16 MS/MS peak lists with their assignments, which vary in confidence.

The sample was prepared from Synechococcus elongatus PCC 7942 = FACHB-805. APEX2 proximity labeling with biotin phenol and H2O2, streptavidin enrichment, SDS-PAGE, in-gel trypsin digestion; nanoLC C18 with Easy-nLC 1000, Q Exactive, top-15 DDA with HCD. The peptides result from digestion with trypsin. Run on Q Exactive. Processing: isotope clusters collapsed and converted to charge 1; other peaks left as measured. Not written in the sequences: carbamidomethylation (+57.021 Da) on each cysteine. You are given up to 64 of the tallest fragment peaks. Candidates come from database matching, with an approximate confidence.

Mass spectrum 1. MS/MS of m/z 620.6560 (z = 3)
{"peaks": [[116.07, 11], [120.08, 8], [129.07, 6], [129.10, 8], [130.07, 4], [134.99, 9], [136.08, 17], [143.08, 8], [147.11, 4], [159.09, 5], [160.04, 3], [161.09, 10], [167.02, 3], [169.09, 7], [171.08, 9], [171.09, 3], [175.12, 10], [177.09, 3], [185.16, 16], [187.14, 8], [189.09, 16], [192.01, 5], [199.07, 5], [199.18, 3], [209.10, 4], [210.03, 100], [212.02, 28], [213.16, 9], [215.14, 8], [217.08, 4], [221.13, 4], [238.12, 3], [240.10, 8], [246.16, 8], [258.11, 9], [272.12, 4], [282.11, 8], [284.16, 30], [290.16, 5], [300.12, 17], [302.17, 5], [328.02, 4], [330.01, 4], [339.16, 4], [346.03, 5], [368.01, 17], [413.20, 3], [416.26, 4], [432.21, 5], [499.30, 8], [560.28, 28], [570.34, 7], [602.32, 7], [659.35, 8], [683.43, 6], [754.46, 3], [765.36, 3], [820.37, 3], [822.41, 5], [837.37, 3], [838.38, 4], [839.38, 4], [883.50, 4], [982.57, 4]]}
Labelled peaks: {"175.12": "y(1)", "189.09": "a(2)", "199.07": "b(2)-H2O", "217.08": "b(2)", "246.16": "y(2)", "300.12": "b(3)-H2O", "413.20": "b(4)-H2O", "416.26": "y(4)", "602.32": "y(6)"}
Interpretation: DTTIIVAGDENKADVAAR via the M+1 peak
How sure: 85%
Close rivals: something else 15%
Modifications: none
Monoisotopic mass: 1857.9432 Da
Backbone bonds with an ion: 5 of 17

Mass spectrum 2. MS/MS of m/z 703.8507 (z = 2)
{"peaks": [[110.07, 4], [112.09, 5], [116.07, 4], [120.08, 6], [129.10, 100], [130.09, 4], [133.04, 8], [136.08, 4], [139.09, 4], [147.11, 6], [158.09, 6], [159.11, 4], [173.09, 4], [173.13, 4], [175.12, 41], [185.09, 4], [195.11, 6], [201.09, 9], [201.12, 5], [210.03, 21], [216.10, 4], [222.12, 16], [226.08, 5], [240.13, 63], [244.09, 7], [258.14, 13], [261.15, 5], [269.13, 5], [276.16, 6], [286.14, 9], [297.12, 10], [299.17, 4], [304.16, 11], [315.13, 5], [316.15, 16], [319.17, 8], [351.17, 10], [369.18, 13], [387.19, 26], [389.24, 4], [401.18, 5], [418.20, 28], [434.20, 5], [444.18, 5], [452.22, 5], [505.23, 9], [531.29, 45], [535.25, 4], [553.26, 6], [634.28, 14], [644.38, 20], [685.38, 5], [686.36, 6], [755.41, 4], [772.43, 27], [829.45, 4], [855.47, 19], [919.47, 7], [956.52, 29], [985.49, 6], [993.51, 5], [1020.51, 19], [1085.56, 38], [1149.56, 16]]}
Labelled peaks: {"112.09": "Imm-R-NH3", "158.09": "y(1)-NH3", "175.12": "y(1)", "216.10": "int(NE-CO)", "226.08": "int(NE-H2O)", "240.13": "b(2)-H2O", "244.09": "int(NE)", "258.14": "b(2)", "304.16": "y(2)", "369.18": "b(3)-H2O", "387.19": "b(3)", "401.18": "y(3)-NH3", "418.20": "y(3)", "531.29": "y(4)", "644.38": "y(5)", "755.41": "y(6)-NH3", "772.43": "y(6)", "855.47": "y(7)-CH4SO", "919.47": "y(7)", "956.52": "y(8)-CH4SO", "1020.51": "y(8)", "1085.56": "y(9)-CH4SO", "1149.56": "y(9)"}
Interpretation: EKETM(ox)QILNER
How sure: 99%
Close rivals: none in contention
Modifications: oxidation on M5
Monoisotopic mass: 1405.6871 Da
Mass error: -0.2 ppm
Backbone bonds with an ion: 9 of 10
Peptide ends: one end was not made by the enzyme

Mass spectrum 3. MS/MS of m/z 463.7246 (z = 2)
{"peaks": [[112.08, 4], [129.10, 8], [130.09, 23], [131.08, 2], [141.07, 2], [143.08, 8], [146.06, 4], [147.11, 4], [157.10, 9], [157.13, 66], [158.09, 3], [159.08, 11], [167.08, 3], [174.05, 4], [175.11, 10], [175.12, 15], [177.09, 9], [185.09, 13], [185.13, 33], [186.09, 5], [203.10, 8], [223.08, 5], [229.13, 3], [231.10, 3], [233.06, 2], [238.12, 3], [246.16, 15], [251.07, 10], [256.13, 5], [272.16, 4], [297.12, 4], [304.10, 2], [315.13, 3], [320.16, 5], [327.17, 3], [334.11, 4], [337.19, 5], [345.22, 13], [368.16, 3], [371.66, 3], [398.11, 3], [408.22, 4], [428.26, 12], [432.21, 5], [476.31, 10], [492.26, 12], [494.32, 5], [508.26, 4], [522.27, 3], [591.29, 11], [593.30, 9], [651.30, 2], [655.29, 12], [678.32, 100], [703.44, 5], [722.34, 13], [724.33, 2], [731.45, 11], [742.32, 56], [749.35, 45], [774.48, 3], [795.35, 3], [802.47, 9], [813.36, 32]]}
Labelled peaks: {"157.13": "a(2)", "158.09": "y(1)-NH3", "175.12": "y(1)", "185.13": "b(2)", "229.13": "y(2)-NH3", "238.12": "y(4)-NH3++", "246.16": "y(2)", "345.22": "y(3)", "371.66": "y(6)++", "398.11": "int(SM(diox)M(ox))", "428.26": "y(4)-CH4SO", "492.26": "y(4)", "591.29": "y(5)-CH4SO", "655.29": "y(5)", "678.32": "y(6)-CH4SO", "742.32": "y(6)", "795.35": "y(7)-H2O", "813.36": "y(7)"}
Interpretation: LASM(diox)M(ox)VAR
How sure: 90%
Close rivals: none in contention
Modifications: dioxidation on M4 and oxidation on M5
Monoisotopic mass: 925.4361 Da
Mass error: -1.6 ppm
Backbone bonds with an ion: 7 of 7

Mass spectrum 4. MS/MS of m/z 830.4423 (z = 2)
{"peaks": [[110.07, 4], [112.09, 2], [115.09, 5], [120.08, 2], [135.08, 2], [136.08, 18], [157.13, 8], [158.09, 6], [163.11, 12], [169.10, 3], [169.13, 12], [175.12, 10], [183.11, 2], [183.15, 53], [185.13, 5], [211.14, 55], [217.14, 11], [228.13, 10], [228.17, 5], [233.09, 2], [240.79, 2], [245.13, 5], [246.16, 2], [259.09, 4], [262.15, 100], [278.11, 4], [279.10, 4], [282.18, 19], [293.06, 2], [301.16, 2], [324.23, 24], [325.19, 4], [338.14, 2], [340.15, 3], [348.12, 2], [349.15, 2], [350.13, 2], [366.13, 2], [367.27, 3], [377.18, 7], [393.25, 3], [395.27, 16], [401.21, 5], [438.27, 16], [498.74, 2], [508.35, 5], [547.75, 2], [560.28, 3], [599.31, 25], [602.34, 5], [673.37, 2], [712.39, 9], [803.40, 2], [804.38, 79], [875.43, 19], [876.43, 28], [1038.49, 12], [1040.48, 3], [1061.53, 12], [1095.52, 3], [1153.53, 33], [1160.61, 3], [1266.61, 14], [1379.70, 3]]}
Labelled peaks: {"112.09": "Imm-R-NH3", "136.08": "Imm-Y", "157.13": "a(2)", "158.09": "y(1)-NH3", "169.10": "int(AP)", "175.12": "y(1)", "183.15": "int(LP-CO)", "185.13": "b(2)", "211.14": "int(LP)", "228.13": "int(LN)", "262.15": "y(2)", "278.11": "int(NY)", "282.18": "b(3)", "324.23": "int(LPL)", "349.15": "int(NYA)", "367.27": "a(4)", "377.18": "y(3)", "395.27": "b(4)", "438.27": "int(PLLN)", "508.35": "b(5)", "804.38": "y(7)", "875.43": "y(8)", "1038.49": "y(9)"}
Interpretation: ALPLLNYAPTTQN(deam)SR
How sure: 99%
Close rivals: none in contention
Modifications: deamidation on N13
Monoisotopic mass: 1658.8628 Da
Mass error: +4.4 ppm
Backbone bonds with an ion: 10 of 14

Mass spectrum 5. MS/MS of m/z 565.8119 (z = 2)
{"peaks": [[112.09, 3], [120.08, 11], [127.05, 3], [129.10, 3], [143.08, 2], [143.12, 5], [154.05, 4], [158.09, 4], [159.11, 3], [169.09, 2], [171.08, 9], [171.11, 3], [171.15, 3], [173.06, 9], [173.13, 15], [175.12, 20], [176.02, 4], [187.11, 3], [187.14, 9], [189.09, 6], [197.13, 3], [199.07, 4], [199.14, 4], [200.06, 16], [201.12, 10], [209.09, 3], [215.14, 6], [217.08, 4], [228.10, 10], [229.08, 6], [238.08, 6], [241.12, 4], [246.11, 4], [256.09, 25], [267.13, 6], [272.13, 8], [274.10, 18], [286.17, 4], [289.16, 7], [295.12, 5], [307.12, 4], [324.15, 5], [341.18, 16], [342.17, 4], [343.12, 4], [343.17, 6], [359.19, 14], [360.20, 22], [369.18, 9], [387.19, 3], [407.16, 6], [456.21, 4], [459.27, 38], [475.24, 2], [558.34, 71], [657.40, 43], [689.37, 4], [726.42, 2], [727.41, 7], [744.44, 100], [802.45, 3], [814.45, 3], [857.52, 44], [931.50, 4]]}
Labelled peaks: {"112.09": "Imm-R-NH3", "158.09": "y(1)-NH3", "175.12": "y(1)", "189.09": "a(2)", "199.07": "b(2)-H2O", "200.06": "b(2)-NH3", "217.08": "b(2)", "246.11": "a(3)", "256.09": "b(3)-H2O", "274.10": "b(3)", "359.19": "a(4)", "369.18": "b(4)-H2O", "387.19": "b(4)", "726.42": "y(7)-H2O", "744.44": "y(7)", "857.52": "y(8)"}
Interpretation: SQ(deam)GINILSAAR
How sure: 90%
Close rivals: none in contention
Modifications: deamidation on Q2
Monoisotopic mass: 1129.6091 Da
Mass error: +0.1 ppm
Backbone bonds with an ion: 4 of 10

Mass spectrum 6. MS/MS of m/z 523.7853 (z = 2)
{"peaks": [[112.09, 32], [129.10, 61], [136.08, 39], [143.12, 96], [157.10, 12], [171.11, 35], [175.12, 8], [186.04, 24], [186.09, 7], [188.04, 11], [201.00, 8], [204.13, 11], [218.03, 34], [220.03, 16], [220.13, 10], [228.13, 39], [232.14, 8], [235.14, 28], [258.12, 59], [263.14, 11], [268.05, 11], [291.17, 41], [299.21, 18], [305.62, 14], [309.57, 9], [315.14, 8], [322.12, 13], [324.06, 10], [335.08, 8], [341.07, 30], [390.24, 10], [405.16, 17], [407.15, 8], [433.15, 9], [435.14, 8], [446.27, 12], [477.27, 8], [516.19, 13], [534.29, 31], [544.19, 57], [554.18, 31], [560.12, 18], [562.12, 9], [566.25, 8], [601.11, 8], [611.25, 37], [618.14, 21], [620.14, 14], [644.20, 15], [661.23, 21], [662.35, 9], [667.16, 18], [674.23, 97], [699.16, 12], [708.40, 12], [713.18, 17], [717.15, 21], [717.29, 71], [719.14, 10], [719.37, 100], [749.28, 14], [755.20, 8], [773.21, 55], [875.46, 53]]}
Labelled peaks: {"129.10": "y(1)-H2O", "143.12": "a(2)", "171.11": "b(2)", "204.13": "y(2)", "228.13": "b(3)", "291.17": "y(3)", "390.24": "y(4)", "477.27": "y(5)", "534.29": "y(6)", "662.35": "y(7)", "719.37": "y(8)", "875.46": "y(10)"}
Interpretation: GIGVGQGSVSGK via the M+1 peak
How sure: 99%
Close rivals: none in contention
Modifications: none
Monoisotopic mass: 1044.5564 Da
Backbone bonds with an ion: 9 of 11

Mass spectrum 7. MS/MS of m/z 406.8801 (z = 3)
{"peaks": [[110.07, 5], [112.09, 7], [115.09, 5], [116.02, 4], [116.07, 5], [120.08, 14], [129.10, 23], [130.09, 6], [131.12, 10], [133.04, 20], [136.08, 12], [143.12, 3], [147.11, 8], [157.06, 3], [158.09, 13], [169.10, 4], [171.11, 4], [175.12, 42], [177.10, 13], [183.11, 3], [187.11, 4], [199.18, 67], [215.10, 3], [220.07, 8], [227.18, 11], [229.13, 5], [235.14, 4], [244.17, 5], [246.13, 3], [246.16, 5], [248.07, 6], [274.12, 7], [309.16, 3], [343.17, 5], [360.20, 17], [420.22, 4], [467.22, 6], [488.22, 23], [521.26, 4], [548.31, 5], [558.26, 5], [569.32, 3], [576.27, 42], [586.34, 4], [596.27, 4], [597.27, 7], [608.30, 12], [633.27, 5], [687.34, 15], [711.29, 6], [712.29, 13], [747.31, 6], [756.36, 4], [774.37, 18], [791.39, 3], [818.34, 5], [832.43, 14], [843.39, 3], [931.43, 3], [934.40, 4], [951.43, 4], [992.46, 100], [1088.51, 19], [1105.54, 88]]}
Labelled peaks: {"112.09": "Imm-R-NH3", "133.04": "Imm-C(cam)", "158.09": "y(1)-NH3", "175.12": "y(1)", "199.18": "a(2)", "227.18": "b(2)", "229.13": "y(2)-NH3", "246.13": "int(LC-CO)", "246.16": "y(2)", "274.12": "int(LC)", "343.17": "y(3)-NH3", "360.20": "y(3)", "488.22": "y(8)-NH3++", "832.43": "y(7)", "992.46": "y(8)", "1088.51": "y(9)-NH3", "1105.54": "y(9)"}
Interpretation: ILCTK(carb)AENAR
How sure: 85%
Close rivals: something else 15%
Modifications: carbamylation on K5
Monoisotopic mass: 1217.6187 Da
Mass error: -0.2 ppm
Backbone bonds with an ion: 6 of 9

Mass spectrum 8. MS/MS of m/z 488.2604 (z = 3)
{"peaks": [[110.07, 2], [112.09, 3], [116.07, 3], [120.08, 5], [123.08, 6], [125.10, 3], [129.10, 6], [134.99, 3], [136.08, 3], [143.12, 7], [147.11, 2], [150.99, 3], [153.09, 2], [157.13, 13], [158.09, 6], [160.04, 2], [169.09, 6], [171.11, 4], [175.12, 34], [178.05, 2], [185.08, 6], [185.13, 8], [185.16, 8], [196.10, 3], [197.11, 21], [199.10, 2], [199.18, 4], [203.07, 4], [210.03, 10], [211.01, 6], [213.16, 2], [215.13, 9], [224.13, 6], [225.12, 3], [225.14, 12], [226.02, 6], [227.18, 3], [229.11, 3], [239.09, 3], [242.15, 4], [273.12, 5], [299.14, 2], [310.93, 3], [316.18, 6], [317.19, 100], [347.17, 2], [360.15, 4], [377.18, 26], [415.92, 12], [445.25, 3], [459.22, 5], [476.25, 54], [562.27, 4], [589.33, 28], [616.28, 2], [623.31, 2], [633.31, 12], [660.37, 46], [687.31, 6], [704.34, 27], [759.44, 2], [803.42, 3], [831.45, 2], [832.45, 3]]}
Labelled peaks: {"112.09": "Imm-R-NH3", "143.12": "int(AV-CO)", "157.13": "int(AI-CO)", "158.09": "y(1)-NH3", "171.11": "int(AV)", "175.12": "y(1)", "185.13": "int(AI)", "185.16": "int(IV-CO)", "203.07": "int(SD)", "213.16": "int(IV)", "242.15": "int(AAV)", "273.12": "y(2)-NH3", "360.15": "y(3)-NH3", "377.18": "y(3)", "459.22": "y(4)-NH3", "476.25": "y(4)", "562.27": "b(4)", "589.33": "y(5)", "616.28": "b(5)-NH3", "633.31": "b(5)", "660.37": "y(6)", "687.31": "b(6)-NH3", "704.34": "b(6)", "759.44": "y(7)", "803.42": "b(7)"}
Interpretation: KM(ox)K(carb)DAAVAIVSDR
How sure: 80%
Close rivals: K(carb)M(ox)KDAAVAIVSDR 10%

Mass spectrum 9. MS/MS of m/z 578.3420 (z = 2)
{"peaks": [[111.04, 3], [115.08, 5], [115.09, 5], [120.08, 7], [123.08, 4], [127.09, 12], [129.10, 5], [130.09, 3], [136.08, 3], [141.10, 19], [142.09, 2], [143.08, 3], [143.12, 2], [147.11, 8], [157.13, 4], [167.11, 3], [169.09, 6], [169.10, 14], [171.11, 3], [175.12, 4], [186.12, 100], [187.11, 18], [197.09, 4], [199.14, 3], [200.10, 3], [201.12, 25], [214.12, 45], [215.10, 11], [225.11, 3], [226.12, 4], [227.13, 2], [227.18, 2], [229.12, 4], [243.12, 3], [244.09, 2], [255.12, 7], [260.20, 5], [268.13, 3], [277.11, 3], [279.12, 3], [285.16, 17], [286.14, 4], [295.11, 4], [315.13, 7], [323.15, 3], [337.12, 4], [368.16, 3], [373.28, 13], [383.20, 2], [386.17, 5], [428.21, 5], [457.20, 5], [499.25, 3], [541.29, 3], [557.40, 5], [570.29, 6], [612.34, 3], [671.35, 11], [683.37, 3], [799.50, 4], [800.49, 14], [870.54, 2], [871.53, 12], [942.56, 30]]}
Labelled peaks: {"115.09": "int(AA-CO)", "129.10": "y(1)-H2O", "130.09": "y(1)-NH3", "143.08": "int(AA)", "143.12": "int(VA-CO)", "147.11": "y(1)", "171.11": "int(VA)", "186.12": "a(2)", "197.09": "b(2)-NH3", "200.10": "int(AAG)", "214.12": "b(2)", "227.18": "int(IL)", "244.09": "int(GAN(deam))", "260.20": "y(2)", "268.13": "b(3)-NH3", "285.16": "b(3)", "315.13": "int(AGAN(deam))", "373.28": "y(3)", "557.40": "y(5)", "800.49": "y(8)", "871.53": "y(9)", "942.56": "y(10)"}
Interpretation: NVAAGAN(deam)AILLK
How sure: 95%
Close rivals: none in contention
Modifications: deamidation on N7
Monoisotopic mass: 1154.6659 Da
Mass error: +3.0 ppm
Backbone bonds with an ion: 7 of 11

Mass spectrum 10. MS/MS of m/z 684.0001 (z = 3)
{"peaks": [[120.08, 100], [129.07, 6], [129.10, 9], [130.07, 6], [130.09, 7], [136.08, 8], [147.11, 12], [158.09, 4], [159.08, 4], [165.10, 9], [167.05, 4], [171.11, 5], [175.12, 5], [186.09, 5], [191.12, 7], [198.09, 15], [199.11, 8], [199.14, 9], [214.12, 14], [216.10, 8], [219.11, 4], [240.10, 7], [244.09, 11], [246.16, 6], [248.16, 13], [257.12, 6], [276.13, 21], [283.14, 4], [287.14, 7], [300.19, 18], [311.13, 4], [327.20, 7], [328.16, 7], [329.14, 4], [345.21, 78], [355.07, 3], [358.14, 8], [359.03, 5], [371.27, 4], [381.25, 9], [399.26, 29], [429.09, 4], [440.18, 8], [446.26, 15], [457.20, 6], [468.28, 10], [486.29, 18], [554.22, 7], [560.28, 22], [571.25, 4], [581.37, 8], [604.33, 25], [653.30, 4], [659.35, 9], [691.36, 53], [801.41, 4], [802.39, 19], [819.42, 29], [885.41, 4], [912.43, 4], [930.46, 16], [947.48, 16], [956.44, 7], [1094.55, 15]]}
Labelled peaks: {"120.08": "Imm-F", "129.10": "y(1)-H2O", "130.09": "y(1)-NH3", "147.11": "y(1)", "159.08": "int(SA)", "171.11": "int(TP-CO)", "191.12": "int(AF-CO)", "198.09": "int(QS-H2O)", "199.11": "int(TP)", "214.12": "b(3)", "216.10": "int(QS)", "219.11": "int(AF)", "248.16": "y(2)", "257.12": "int(QQ)", "276.13": "int(FQ)", "287.14": "int(GSAA)", "311.13": "b(4)-H2O", "327.20": "y(3)-H2O", "329.14": "b(4)", "345.21": "y(3)", "358.14": "int(N(deam)NQ)", "446.26": "y(4)", "457.20": "int(VN(deam)NQ)", "554.22": "b(6)-NH3", "571.25": "b(6)", "604.33": "y(6)", "691.36": "y(7)", "801.41": "y(8)-H2O", "802.39": "y(8)-NH3", "819.42": "y(8)", "885.41": "b(10)", "930.46": "y(9)-NH3", "947.48": "y(9)", "956.44": "b(11)", "1094.55": "y(10)"}
Interpretation: GGVN(deam)NQVGSAAFQQSGTTPTK
How sure: 50%
Close rivals: GGVNNQ(deam)VGSAAFQQSGTTPTK 25%; GGVNN(deam)QVGSAAFQQSGTTPTK 25%

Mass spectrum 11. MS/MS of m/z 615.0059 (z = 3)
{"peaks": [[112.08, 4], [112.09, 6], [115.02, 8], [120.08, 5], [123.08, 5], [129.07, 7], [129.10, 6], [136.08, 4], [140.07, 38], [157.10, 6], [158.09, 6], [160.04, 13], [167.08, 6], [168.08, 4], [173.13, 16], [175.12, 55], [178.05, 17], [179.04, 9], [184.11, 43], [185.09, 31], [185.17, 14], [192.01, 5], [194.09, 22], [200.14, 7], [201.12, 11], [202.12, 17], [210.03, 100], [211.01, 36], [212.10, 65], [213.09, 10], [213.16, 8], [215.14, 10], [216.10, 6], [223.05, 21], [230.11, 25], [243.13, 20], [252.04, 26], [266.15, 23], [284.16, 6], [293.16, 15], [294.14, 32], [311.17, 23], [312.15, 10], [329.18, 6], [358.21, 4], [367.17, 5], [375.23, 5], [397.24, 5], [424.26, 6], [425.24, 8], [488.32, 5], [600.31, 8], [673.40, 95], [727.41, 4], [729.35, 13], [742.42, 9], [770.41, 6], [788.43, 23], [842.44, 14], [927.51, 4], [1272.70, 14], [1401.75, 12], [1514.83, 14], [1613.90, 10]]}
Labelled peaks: {"112.09": "Imm-R-NH3", "158.09": "y(1)-NH3", "175.12": "y(1)", "202.12": "a(2)", "212.10": "b(2)-H2O", "213.09": "b(2)-NH3", "230.11": "b(2)", "311.17": "b(3)-H2O", "312.15": "b(3)-NH3", "329.18": "b(3)", "358.21": "y(3)-NH3", "375.23": "y(3)", "424.26": "b(4)-H2O", "425.24": "b(4)-NH3", "488.32": "y(4)", "673.40": "y(6)", "770.41": "y(7)-H2O", "788.43": "y(7)", "927.51": "y(8)-NH3", "1272.70": "y(11)", "1401.75": "y(12)", "1514.83": "y(13)", "1613.90": "y(14)"}
Interpretation: QTVLESQLRN(deam)GQITVR
How sure: 98%
Close rivals: none in contention
Modifications: deamidation on N10
Monoisotopic mass: 1841.9959 Da
Mass error: -0.0 ppm
Backbone bonds with an ion: 9 of 15

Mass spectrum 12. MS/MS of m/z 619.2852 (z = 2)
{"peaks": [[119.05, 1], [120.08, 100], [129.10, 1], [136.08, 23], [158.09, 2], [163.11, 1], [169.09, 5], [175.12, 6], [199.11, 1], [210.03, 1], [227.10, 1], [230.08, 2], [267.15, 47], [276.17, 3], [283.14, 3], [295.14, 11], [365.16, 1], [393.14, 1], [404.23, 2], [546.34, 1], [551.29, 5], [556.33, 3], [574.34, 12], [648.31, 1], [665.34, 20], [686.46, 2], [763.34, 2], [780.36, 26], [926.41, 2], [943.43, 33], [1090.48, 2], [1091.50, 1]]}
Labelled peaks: {"120.08": "Imm-F", "136.08": "Imm-Y", "158.09": "y(1)-NH3", "175.12": "y(1)", "230.08": "int(N(deam)N)", "267.15": "a(2)", "276.17": "y(2)", "295.14": "b(2)", "393.14": "int(YN(deam)N)", "404.23": "y(3)", "551.29": "y(4)", "648.31": "y(5)-NH3", "665.34": "y(5)", "763.34": "y(6)-NH3", "780.36": "y(6)", "943.43": "y(7)"}
Interpretation: FFYN(deam)NFQTR
How sure: 99%
Close rivals: none in contention
Modifications: deamidation on N4
Monoisotopic mass: 1236.5564 Da
Mass error: -0.4 ppm
Backbone bonds with an ion: 7 of 8

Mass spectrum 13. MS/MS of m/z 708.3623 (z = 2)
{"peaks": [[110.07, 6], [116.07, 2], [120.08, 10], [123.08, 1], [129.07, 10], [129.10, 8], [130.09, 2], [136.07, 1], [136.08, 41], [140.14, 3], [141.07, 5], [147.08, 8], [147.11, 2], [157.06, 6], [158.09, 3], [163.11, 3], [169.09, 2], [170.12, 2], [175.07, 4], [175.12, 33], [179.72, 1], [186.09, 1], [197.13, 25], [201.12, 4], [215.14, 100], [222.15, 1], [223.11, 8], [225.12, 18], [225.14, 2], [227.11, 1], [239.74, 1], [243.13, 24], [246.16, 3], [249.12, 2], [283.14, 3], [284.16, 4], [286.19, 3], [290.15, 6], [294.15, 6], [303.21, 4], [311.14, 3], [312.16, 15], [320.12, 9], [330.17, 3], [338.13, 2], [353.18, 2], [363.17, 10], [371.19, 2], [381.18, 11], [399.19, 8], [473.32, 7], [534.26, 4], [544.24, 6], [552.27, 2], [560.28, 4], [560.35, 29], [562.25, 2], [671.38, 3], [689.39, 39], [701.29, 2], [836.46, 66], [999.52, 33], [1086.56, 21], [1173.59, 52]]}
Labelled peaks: {"120.08": "Imm-F", "136.08": "Imm-Y", "147.08": "int(SS-CO)", "157.06": "int(SS-H2O)", "158.09": "y(1)-NH3", "175.07": "int(SS)", "175.12": "y(1)", "201.12": "int(LS)", "215.14": "a(2)", "225.12": "b(2)-H2O", "243.13": "b(2)", "283.14": "int(YF-CO)", "286.19": "y(2)-NH3", "303.21": "y(2)", "311.14": "int(YF)", "312.16": "b(3)-H2O", "320.12": "int(SSY-H2O)", "330.17": "b(3)", "338.13": "int(SSY)", "399.19": "b(4)-H2O", "473.32": "y(4)", "560.35": "y(5)", "562.25": "b(5)-H2O", "671.38": "y(6)-H2O", "689.39": "y(6)", "836.46": "y(7)", "999.52": "y(8)", "1086.56": "y(9)", "1173.59": "y(10)"}
Interpretation: ELSSYFQ(deam)SGLKR
How sure: 99%
Close rivals: none in contention
Modifications: deamidation on Q7
Monoisotopic mass: 1414.7092 Da
Mass error: +0.6 ppm
Backbone bonds with an ion: 9 of 11

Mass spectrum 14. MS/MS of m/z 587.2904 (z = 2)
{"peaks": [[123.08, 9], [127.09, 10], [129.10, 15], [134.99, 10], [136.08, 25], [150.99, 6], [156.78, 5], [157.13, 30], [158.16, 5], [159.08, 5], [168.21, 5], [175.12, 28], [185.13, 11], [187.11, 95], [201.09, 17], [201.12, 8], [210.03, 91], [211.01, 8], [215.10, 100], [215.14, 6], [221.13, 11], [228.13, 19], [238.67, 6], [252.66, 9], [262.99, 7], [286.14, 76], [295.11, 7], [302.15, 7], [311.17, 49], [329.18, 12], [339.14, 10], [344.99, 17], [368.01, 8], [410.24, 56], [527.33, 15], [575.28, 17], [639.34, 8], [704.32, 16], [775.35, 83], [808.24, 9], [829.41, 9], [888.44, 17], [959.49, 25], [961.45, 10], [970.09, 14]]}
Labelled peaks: {"157.13": "int(AI-CO)", "175.12": "y(1)", "185.13": "int(AI)", "187.11": "a(2)", "201.09": "int(AQ(deam))", "215.10": "b(2)", "286.14": "b(3)", "575.28": "y(5)", "704.32": "y(6)", "775.35": "y(7)", "888.44": "y(8)", "959.49": "y(9)"}
Interpretation: DVAIAQ(deam)AEAER
How sure: 99%
Close rivals: none in contention
Modifications: deamidation on Q6
Monoisotopic mass: 1172.5673 Da
Mass error: -0.9 ppm
Backbone bonds with an ion: 6 of 10

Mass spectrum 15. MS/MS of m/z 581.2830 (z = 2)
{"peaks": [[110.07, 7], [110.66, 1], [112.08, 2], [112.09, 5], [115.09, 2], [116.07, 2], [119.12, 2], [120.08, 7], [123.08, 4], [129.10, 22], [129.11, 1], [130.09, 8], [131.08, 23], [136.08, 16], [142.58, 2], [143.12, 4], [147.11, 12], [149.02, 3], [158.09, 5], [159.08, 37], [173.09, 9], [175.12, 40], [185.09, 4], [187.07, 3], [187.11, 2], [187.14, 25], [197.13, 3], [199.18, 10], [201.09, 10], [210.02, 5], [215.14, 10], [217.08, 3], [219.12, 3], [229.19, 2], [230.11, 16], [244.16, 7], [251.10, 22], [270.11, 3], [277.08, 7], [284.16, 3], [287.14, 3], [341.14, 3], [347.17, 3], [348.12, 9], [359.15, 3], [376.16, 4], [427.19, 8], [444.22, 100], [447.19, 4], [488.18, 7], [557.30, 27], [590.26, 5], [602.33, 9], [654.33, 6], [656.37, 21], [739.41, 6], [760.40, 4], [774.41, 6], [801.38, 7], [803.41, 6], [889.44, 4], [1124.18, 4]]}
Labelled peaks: {"112.09": "Imm-R-NH3", "131.08": "a(2)", "158.09": "y(1)-NH3", "159.08": "b(2)", "173.09": "int(AE-CO)", "175.12": "y(1)", "201.09": "int(AE)", "230.11": "b(3)", "270.11": "int(PGD)", "277.08": "int(EM(ox))", "341.14": "b(4)-H2O", "347.17": "y(3)", "348.12": "int(AEM(ox))", "359.15": "b(4)", "376.16": "int(EM(ox)V)", "427.19": "y(4)-NH3", "444.22": "y(4)", "488.18": "b(5)-H2O", "557.30": "y(5)", "656.37": "y(6)", "739.41": "y(7)-CH4SO", "803.41": "y(7)"}
Interpretation: SAAEM(ox)VIPGDR
How sure: 99%
Close rivals: none in contention
Modifications: oxidation on M5
Monoisotopic mass: 1160.5496 Da
Mass error: +1.6 ppm
Backbone bonds with an ion: 8 of 10
Peptide ends: one end was not made by the enzyme

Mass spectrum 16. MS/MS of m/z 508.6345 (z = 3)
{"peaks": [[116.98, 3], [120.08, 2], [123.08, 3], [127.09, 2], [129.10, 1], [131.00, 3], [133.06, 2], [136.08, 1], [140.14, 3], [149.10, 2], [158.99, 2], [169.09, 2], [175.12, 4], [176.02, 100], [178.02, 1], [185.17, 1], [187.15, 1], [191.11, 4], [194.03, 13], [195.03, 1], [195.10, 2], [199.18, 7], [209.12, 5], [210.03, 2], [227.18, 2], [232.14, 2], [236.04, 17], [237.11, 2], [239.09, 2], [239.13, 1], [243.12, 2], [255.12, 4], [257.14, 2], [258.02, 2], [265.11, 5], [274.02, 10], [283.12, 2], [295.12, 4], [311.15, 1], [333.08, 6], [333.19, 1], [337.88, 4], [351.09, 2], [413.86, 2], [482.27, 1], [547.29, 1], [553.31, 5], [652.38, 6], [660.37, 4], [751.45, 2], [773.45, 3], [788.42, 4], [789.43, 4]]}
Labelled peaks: {"127.09": "b(2)-NH3++", "175.12": "y(1)", "482.27": "b(4)", "547.29": "y(4)", "553.31": "b(5)", "652.38": "b(6)", "660.37": "y(5)", "751.45": "b(7)", "773.45": "y(6)"}
Interpretation: RLPDAVVIIDQ(deam)KR
How sure: 85%
Close rivals: something else 15%
Modifications: deamidation on Q11
Monoisotopic mass: 1522.8831 Da
Mass error: -1.0 ppm
Backbone bonds with an ion: 7 of 12